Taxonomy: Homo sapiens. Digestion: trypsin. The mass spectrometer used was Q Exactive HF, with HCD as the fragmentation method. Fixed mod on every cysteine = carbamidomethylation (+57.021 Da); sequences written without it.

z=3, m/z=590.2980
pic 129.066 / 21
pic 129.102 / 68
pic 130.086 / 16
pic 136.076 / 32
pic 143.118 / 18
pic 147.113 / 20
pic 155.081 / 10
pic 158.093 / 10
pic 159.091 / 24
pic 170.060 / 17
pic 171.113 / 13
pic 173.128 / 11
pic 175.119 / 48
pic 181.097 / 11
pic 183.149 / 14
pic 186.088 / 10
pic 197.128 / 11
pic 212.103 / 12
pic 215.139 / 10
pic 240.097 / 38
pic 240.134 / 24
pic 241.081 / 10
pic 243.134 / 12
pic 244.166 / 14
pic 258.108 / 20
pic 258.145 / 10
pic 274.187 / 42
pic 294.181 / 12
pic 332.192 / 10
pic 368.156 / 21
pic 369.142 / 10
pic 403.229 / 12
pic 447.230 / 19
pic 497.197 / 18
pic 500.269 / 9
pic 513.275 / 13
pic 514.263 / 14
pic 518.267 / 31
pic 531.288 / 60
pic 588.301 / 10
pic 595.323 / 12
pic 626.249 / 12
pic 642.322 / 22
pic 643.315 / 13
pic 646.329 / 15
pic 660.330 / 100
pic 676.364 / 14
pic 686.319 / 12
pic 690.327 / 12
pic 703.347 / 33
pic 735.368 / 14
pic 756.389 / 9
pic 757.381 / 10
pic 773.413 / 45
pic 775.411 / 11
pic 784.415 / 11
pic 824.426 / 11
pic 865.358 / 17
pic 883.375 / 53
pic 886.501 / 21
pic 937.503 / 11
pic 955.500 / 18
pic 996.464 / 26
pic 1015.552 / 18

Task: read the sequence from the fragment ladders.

Precursor m/z 590.2980 at 3+ works out to 1767.872 Da neutral mass.

The y series is read from the C-terminus and starts from water plus a proton (19.018):
y1 175.119: +156.101 = R
y2 274.187: +99.068 = V
y3 403.229: +129.042 = E
y4 531.288: +128.059 = Q
y5 660.330: +129.042 = E
y6 773.413: +113.083 = L/I
y7 886.501: +113.088 = L/I
MH+ minus the last y ion: 882.38 = an open gap

With a proton (1.007) as the starting point, the b ladder from the N-terminus reads:
b ion 240.097: +239.090 = an open gap
b ion 368.156: +128.059 = Q
b ion 497.197: +129.041 = E
b ion 883.375: +386.178 = an open gap
b ion 996.464: +113.089 = L/I

That gives (239.090 Da)QE(386.178 Da)LLEQEVR; these steps do not settle the rest. Any L could be I.

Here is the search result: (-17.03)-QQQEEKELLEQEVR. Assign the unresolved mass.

239.090 = (-17.03)-QQ (calculated 239.091)
386.178 = EKE (calculated 386.180)
Peptide mass: 1767.864 Da (calculated).

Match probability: 0.99
Peak assignments: 158.09 y1-NH3+, 175.12 y1+, 212.10 a2+, 215.14 internal EL-CO, 240.10 b2+, 240.13 internal EK-H2O, 243.13 internal EL, 258.11 internal QE, 258.15 internal EK, 274.19 y2+, 368.16 b3+, 403.23 y3+, 497.20 b4+, 500.27 internal EKEL, 513.28 y4-H2O+, 514.26 y4-NH3+, 531.29 y4+, 642.32 y5-H2O+, 660.33 y5+, 756.39 y6-NH3+, 773.41 y6+, 865.36 b7-H2O+, 883.38 b7+, 886.50 y7+, 996.46 b8+